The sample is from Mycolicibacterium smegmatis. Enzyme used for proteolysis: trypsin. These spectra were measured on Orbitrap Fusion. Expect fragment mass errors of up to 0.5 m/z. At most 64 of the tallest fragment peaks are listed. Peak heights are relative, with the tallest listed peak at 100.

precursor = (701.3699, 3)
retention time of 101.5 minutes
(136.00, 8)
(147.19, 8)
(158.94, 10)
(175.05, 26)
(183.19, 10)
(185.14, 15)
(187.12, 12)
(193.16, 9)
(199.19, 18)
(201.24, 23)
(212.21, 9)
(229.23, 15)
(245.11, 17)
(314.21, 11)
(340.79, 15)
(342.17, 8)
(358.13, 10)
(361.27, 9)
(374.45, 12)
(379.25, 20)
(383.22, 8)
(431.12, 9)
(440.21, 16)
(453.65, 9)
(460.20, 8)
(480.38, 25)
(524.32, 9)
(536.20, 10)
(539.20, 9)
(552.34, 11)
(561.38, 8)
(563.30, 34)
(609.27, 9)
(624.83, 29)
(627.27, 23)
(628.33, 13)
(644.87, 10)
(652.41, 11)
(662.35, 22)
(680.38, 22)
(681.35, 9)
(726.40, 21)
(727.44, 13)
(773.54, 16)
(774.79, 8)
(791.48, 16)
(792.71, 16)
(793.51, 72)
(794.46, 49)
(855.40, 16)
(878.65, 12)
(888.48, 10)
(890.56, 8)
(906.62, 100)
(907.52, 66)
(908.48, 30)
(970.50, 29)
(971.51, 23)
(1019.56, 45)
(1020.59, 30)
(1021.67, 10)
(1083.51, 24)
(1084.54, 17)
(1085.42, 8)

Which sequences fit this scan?
* ITAEHGALLILDEVM(ox)TGFR 98%

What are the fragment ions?
* 175.05 = y1
* 379.25 = y3
* 480.38 = y4
* 627.27 = y5
* 314.21 = y5^2
* 726.40 = y6
* 855.40 = y7
* 970.50 = y8
* 1083.51 = y9
* 563.30 = y15^3
* 552.34 = b5
* 680.38 = b7
* 340.79 = b7^2
* 793.51 = b8
* 906.62 = b9
* 1019.56 = b10
* 361.27 = y3-H2O
* 662.35 = b7-H2O
* 187.12 = a2
* 524.32 = a5
* 652.41 = a7
* 609.27 = b6 or y5-H2O
* 681.35 = b7 M+1
* 727.44 = y6 M+1
* 907.52 = b9 M+1
* 971.51 = y8 M+1
* 1020.59 = b10 M+1
* 1084.54 = y9 M+1

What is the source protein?
Glutamate-1-semialdehyde 2,1-aminomutase (hemL, A0QR33), residues 244 to 262.

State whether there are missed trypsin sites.
No, none.